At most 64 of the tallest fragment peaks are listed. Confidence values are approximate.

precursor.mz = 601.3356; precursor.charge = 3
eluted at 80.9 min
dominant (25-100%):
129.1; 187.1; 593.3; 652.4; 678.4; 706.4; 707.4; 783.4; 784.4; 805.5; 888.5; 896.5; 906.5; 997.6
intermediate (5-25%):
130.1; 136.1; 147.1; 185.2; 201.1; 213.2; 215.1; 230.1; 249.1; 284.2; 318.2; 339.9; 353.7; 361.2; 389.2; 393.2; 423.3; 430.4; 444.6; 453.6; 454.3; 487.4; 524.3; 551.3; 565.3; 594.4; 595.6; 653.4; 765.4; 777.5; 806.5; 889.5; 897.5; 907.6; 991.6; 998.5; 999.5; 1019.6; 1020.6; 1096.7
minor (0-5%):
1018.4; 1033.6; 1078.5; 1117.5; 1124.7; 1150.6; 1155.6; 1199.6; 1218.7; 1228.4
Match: TRYTALVTLMTQYIK [high, 99%]
Calculated monoisotopic mass: 1800.9808 Da
Mass error: +2.3 ppm
Matched intensity: 71%
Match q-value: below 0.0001
Protein: Dystonin (Dst, Q91ZU6)
Residues: 1404-1418
Taxon: Mus musculus
Residues whose order the peaks leave open: T1-A5, Y13-I14
Fragment assignments: 129.1 y1-H2O | 136.1 imm(Y) | 147.1 y1 | 230.1 a2 | 353.7 b6++ | 393.2 a3 | 423.3 y3 | 551.3 y4 | 565.3 a5 | 593.3 b5 | 594.4 b5 isotope | 652.4 y5 | 653.4 y5 isotope | 706.4 b6 | 707.4 b6 isotope | 765.4 y6-H2O | 783.4 y6 | 784.4 y6 isotope | 805.5 b7 | 806.5 b7 isotope | 888.5 b8-H2O | 889.5 b8-H2O isotope | 896.5 y7 | 897.5 y7 isotope | 906.5 b8 | 907.6 b8 isotope | 997.6 y8 | 998.5 y8 isotope | 1019.6 b9 | 1078.5 y9-H2O | 1096.7 y9 | 1150.6 b10

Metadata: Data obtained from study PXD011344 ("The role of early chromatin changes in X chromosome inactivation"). Species of origin: Mus musculus. Recorded for this sample: strain: TX1072 female embryonic stem cell line or derived clone; material: embryonic stem cell nuclear extract; extract: anti-FLAG immunoprecipitation, on-bead digest. Digestion of the proteins employed trypsin. How were the spectra acquired? On Orbitrap Fusion, using HCD. The fragment scans are low resolution (about ±0.5 m/z).